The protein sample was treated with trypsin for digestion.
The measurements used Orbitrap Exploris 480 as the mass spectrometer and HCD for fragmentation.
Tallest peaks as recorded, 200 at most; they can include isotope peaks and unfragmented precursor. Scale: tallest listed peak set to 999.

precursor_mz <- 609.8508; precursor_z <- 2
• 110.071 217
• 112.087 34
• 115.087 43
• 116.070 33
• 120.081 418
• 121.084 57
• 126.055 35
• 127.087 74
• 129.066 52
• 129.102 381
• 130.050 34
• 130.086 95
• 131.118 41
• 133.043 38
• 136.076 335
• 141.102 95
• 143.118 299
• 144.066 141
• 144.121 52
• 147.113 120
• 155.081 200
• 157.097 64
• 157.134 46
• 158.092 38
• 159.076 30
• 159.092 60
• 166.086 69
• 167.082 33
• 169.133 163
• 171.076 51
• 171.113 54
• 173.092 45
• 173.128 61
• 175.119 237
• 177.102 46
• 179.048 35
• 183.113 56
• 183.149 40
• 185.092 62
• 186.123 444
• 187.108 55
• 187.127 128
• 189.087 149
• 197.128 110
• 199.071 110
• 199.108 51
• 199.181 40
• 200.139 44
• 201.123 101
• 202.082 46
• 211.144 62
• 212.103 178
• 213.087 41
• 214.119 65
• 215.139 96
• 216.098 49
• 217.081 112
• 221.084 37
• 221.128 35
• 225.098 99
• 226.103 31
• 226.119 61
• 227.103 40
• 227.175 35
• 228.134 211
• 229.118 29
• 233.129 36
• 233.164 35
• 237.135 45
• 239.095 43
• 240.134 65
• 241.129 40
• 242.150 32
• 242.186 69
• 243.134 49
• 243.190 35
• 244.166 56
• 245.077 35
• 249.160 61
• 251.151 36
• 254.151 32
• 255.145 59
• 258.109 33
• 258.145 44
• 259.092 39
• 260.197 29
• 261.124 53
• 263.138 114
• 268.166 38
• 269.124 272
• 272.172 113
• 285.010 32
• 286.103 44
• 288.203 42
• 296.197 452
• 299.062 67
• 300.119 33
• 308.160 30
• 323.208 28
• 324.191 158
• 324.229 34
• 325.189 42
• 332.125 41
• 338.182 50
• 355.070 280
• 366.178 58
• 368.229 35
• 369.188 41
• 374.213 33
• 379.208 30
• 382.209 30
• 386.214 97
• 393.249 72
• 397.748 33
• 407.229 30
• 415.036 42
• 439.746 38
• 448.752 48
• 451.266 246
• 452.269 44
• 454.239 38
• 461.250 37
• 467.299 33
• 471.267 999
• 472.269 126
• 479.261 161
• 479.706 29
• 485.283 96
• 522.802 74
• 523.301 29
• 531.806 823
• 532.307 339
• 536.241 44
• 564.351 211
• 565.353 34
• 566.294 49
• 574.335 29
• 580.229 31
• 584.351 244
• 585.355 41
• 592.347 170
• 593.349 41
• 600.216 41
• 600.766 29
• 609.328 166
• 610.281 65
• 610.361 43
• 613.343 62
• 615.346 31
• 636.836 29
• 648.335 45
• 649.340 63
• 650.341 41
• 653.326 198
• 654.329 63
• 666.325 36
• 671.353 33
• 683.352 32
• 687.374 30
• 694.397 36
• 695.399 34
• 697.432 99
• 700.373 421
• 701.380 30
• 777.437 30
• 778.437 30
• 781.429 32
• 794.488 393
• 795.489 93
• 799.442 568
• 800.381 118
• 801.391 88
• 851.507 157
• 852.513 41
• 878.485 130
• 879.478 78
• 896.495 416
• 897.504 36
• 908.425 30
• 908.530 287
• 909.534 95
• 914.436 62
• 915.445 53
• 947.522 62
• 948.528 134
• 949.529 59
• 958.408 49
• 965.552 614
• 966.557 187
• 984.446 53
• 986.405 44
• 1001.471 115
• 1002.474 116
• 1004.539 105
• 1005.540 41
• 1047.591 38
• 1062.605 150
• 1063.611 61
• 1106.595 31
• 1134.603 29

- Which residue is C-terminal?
  Arginine, symbol R.

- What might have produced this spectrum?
  #1 GVPGGGPLLPAAGR (prob. 99%)

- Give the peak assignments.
  175.119 y1 | 374.213 y4 | 471.267 y5 | 584.351 y6 | 697.432 y7 | 794.488 y8 | 397.748 y8(2+) | 851.507 y9 | 908.530 y10 | 965.552 y11 | 1062.605 y12 | 531.806 y12(2+) | 157.097 b2 | 254.151 b3 | 158.092 y1-NH3 | 454.239 y5-NH3 | 948.528 y11-NH3 | 129.102 a2 | 212.103 internal-PGG | 240.134 internal-PAA | 268.166 internal-GPL | 269.124 internal-PGGG | 324.229 internal-PLL | 325.189 internal-GGPL | 366.178 internal-PGGGP | 479.261 internal-PGGGPL | 112.087 R-NH3 immonium | 472.269 y5 iso1 | 532.307 y12(2+) iso1 | 585.355 y6 iso1 | 795.489 y8 iso1 | 852.513 y9 iso1 | 909.534 y10 iso1 | 949.529 y11-NH3 iso1 | 966.557 y11 iso1 | 1063.611 y12 iso1

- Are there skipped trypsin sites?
  It has none.